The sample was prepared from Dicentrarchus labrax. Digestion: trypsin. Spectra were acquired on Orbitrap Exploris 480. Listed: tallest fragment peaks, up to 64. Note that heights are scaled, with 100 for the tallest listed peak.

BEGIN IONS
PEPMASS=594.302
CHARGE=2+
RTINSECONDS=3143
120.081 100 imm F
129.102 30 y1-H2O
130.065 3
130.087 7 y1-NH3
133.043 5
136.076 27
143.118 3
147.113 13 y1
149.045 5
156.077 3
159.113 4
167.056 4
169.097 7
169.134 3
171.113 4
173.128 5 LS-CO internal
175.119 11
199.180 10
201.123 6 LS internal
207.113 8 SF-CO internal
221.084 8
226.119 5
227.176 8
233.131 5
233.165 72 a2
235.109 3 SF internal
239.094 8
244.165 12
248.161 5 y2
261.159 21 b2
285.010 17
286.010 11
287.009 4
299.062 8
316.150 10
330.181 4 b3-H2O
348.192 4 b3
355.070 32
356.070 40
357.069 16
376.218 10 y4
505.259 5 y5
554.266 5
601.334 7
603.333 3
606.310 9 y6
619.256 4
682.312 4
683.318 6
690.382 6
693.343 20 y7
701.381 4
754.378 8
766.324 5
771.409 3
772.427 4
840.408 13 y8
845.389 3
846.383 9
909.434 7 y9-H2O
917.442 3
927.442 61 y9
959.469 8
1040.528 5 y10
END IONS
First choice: FLSFSTEGATK, probability 0.99
Matched intensity: 54% | From protein: Vitellogenin domain-containing protein (pum2, A0A8C4GTF6) | Precursor neutral mass: 1186.589 Da | Residues whose order the peaks leave open: G8-A9